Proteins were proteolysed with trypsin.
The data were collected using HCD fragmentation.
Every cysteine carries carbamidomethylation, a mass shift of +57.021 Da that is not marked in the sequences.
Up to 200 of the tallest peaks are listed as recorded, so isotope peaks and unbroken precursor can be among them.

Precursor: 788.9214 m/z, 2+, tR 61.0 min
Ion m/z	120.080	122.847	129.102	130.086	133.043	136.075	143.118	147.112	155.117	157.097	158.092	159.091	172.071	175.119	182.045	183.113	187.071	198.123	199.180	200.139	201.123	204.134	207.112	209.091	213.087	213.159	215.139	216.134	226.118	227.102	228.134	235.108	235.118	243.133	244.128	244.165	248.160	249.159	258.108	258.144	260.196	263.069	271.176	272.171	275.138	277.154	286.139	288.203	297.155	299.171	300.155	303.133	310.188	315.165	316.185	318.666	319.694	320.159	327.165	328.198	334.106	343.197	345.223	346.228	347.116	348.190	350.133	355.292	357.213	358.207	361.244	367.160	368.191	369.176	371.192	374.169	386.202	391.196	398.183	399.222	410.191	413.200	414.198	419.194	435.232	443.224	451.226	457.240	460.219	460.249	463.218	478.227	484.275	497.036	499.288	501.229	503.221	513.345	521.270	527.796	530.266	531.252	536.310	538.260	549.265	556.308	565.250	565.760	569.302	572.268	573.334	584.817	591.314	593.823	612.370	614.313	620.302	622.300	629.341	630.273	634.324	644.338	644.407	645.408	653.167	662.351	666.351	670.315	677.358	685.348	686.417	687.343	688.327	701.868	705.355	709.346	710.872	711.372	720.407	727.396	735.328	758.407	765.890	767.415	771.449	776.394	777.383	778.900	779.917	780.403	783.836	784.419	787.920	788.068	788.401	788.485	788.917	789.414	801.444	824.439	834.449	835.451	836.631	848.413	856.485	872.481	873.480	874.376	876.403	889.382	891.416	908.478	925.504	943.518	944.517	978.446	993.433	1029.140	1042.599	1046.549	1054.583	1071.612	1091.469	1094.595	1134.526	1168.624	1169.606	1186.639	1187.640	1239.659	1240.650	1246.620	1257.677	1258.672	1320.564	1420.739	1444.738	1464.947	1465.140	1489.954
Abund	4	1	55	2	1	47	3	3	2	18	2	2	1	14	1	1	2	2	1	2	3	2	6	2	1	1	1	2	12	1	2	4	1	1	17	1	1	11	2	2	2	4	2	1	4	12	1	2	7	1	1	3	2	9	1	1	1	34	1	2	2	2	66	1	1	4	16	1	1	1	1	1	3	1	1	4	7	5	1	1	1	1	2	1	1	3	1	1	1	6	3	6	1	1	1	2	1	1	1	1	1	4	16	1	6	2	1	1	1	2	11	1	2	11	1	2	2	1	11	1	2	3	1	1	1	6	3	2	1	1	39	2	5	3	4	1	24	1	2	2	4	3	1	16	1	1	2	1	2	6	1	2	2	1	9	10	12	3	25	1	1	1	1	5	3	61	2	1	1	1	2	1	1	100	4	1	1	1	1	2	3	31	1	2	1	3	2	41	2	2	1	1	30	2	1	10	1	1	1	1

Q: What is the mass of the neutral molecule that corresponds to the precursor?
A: Applying (m/z − 1.00728) × 2 yields 1575.828 Da.

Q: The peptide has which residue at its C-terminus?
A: R, arginine.

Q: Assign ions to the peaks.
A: 943.518 [y9], 345.223 [y3], 872.481 [y8], 129.102 [a1], 136.075 [immonium Y], 1186.639 [y11], 686.417 [y6], 320.159 [b2], 1071.612 [y10], 1257.677 [y12], 801.444 [y7], 710.872 [y13(2+)], 157.097 [b1], 244.128 [int(DK)], 536.310 [y10(2+)], 350.133 [int(YAD)], 175.119 [y1], 788.917 [precursor(2+)], 629.341 [y12(2+)], 593.823 [y11(2+)], 573.334 [y5], 1420.739 [y13], 315.165 [int(ADK)], 386.202 [int(ADKA)], 780.403 [precursor-NH3(2+)], 478.227 [int(YADK)], 460.249 [y4], 207.112 [int(YA-CO)], 391.196 [b3], 688.327 [b6-NH3], 705.355 [b6], 235.108 [int(YA)], 944.517 [y9+i], 789.414 [precursor(2+)+i], 1054.583 [y10-NH3], 443.224 [y4-NH3], 1168.624 [y11-H2O], 701.868 [b13(2+)], 1187.640 [y11+i], 288.203 [y2], 328.198 [y3-NH3], 687.343 [b6-H2O], 271.176 [y2-NH3], 779.917 [precursor-H2O(2+)], 784.419 [y7-NH3], 891.416 [b8], 556.308 [y5-NH3], 200.139 [int(KA)], 1239.659 [y12-H2O], 187.071 [int(AD)], 216.134 [int(DK-CO)], 1169.606 [y11-NH3], 158.092 [y1-NH3], 634.324 [b5], 258.108 [int(AAD)], 1258.672 [y12+i], 873.480 [y8+i], 300.155 [int(ADI)], 371.192 [int(AADI)], 584.817 [y11-H2O(2+)], 925.504 [y9-H2O], 286.139 [int(IDG)], 711.372 [y13(2+)+i], 776.394 [b7], 527.796 [y10-NH3(2+)], 346.228 [y3+i], 399.222 [int(IIDG)], 677.358 [a6]

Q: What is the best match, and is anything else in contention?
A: [Carbamyl]-IYADKAADIIDGLR [99%]

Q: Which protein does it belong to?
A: Paired amphipathic helix protein Sin3a (SIN3A, Q96ST3), residues 672 to 685.

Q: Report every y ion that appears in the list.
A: y1, y2, y3, y4, y5, y6, y7, y8, y9, y10, y11, y12 and y13.

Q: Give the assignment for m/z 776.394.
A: The ion b7 gives the peak at m/z 776.394; it corresponds to the first 7 residues (IYADKAA), charge 1+.

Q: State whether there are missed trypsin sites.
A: No cut occurred after K5, so the count is 1.